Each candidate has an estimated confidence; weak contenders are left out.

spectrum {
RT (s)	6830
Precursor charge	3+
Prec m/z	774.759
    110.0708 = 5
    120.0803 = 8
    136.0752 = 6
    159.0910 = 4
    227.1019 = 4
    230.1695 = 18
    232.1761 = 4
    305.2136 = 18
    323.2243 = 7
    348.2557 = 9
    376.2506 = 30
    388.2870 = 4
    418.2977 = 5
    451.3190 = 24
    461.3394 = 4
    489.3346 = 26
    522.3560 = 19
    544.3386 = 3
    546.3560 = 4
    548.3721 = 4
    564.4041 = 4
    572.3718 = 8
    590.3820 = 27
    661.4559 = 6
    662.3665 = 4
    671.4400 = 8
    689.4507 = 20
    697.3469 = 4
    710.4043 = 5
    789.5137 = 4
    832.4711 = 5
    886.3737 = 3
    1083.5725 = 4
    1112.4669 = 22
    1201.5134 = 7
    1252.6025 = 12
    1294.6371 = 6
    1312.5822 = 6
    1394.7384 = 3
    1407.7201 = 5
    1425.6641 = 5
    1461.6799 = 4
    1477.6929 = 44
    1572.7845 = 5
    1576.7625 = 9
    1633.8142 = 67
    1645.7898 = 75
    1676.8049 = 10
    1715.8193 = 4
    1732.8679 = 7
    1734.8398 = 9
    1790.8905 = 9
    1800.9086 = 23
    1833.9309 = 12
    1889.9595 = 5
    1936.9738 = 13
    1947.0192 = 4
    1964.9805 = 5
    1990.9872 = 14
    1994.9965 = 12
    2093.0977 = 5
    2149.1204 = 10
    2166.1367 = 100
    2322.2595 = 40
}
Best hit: [TMTpro]-ALTVPELTQQMFDAK[TMTpro] plus a sodium ion in place of a proton (+21.982 Da), site not determined [90%]
Precursor neutral mass: 2321.255 Da
Ions assigned:
ion	m/z
immonium F	120.0803
whole tag	305.2136
a1	348.2557
b1	376.2506
y1	451.3190
a2	461.3394
b2	489.3346
y2	522.3560
b3-H2O	572.3718
b3	590.3820
a4	661.4559
b4-H2O	671.4400
b4	689.4507
int PELTQQ	697.3469
y8	1294.6371
y9	1407.7201
y11	1633.8142
b13	1800.9086
y13	1833.9309
y14	1947.0192
p	2322.2595

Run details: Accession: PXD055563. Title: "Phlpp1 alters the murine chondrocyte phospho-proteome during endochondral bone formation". The sample was prepared from Mus musculus. The proteins underwent trypsin digestion. Acquisition was done on Orbitrap Fusion Lumos.